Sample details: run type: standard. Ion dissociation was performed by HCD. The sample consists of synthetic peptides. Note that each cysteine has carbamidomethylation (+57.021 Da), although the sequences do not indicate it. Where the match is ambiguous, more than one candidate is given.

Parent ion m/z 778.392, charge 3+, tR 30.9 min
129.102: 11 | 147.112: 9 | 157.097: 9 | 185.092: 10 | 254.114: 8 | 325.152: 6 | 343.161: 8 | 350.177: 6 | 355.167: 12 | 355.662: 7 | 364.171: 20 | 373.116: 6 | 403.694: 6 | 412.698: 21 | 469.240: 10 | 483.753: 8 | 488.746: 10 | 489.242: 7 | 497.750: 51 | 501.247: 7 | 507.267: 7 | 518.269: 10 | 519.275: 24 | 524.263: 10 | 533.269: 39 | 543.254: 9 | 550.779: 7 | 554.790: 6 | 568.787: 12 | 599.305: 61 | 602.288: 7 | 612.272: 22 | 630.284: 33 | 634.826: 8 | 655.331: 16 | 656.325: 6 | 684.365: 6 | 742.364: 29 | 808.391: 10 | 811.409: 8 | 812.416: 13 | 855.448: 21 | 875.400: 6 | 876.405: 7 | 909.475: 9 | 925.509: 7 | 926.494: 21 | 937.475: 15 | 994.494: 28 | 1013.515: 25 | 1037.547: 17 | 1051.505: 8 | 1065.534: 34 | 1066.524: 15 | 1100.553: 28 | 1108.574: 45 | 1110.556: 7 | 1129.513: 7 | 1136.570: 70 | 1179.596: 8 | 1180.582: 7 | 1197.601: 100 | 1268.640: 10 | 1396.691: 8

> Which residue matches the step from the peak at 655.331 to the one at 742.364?
The observed gap, 87.033, agrees with the residue mass of serine (S), 87.032.

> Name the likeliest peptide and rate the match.
#1 EREQSPPLGAAPSSALSHQGWK (prob. 99%)

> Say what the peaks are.
y11 = 1197.601; b11 = 1136.570; y11(2+) = 599.305; b9(2+) = 497.750; a11 = 1108.574; b10(2+) = 533.269; b10 = 1065.534; b5 = 630.284; y6 = 742.364; b9 = 994.494; y10 = 1100.553; y9 = 1013.515; b5-H2O = 612.272; b7(2+) = 412.698; y7 = 855.448; b6(2+) = 364.171; y5 = 655.331; b8 = 937.475; b11(2+) = 568.787; b6-H2O(2+) = 355.167; y1-H2O = 129.102; b8(2+) = 469.240; y4 = 518.269; b9-H2O(2+) = 488.746; b10-H2O(2+) = 524.263; int SP = 185.092; y12 = 1268.640; a8 = 909.475; y1 = 147.112; int SP-CO = 157.097; b4 = 543.254; y11-H2O = 1179.596; y12(2+) = 634.826; y14 = 1396.691; int APSS = 343.161; y10(2+) = 550.779; b6-NH3(2+) = 355.662; y9(2+) = 507.267; y4-NH3 = 501.247; y11-NH3 = 1180.582; a5 = 602.288; b9-NH3(2+) = 489.242; b7-H2O(2+) = 403.694

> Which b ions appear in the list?
b4, b5, b6, b7, b8, b9, b10 and b11.

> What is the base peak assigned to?
The peak at m/z 1197.601 is assigned to y11, which represents the last 11 residues (PSSALSHQGWK), charge 1+.